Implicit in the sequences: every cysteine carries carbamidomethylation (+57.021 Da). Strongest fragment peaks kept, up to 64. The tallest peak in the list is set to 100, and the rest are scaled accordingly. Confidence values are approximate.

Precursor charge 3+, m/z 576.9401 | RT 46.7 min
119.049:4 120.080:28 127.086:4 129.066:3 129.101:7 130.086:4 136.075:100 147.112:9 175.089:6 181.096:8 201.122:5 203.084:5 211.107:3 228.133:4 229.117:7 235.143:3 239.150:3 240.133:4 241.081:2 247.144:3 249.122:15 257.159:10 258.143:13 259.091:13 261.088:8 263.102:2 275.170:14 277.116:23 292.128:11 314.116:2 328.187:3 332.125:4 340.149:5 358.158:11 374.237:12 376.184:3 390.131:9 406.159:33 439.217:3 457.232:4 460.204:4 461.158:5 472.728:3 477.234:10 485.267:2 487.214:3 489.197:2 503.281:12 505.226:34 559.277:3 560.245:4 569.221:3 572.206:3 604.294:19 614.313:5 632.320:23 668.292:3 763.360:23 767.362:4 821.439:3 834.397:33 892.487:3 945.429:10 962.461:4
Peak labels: {"147.112": "y1", "275.170": "y2", "374.237": "y3", "503.281": "y4", "632.320": "y5", "763.360": "y6", "834.397": "y7", "962.461": "y8", "277.116": "b2", "406.159": "b3", "505.226": "b4", "604.294": "b5", "767.362": "b6", "129.101": "y1-H2O", "130.086": "y1-NH3", "257.159": "y2-H2O", "258.143": "y2-NH3", "485.267": "y4-H2O", "614.313": "y5-H2O", "945.429": "y8-NH3", "472.728": "y8-H2O^2", "487.214": "b4-H2O", "249.122": "a2", "477.234": "a4", "175.089": "AM-CO internal", "201.122": "EV-CO internal", "203.084": "AM internal", "211.107": "EV-H2O internal", "228.133": "VQ internal", "229.117": "EV internal", "241.081": "EE-H2O internal", "259.091": "EE internal", "261.088": "ME internal", "292.128": "YQ internal", "314.116": "AME-H2O internal", "328.187": "EVV internal", "332.125": "AME internal", "340.149": "EEV-H2O internal", "358.158": "EEV internal", "390.131": "MEE internal", "489.197": "MEEV internal", "120.080": "F immonium", "136.075": "Y immonium"}
Proposed peptides:
1) FEEVVYQAMEEVQK, confident
PTMs: none
Theoretical neutral mass: 1727.8076 Da
Precursor mass error: -5.3 ppm
Backbone bonds with an ion: 12 of 13
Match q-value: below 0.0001
Protein: Transforming acidic coiled-coil-containing protein 3 (TACC3, Q9Y6A5)
Precursor neutral mass: 1727.798 Da
Order not shown by the fragments: F1-E2

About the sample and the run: Taxon: Homo sapiens. Recorded for this sample: strain: A549; material: cell lysate immunoprecipitate; extract: anti-FLAG immunoprecipitation. Proteolytic enzyme: trypsin. Precursors were fragmented using HCD; instrument: Orbitrap Exploris 480.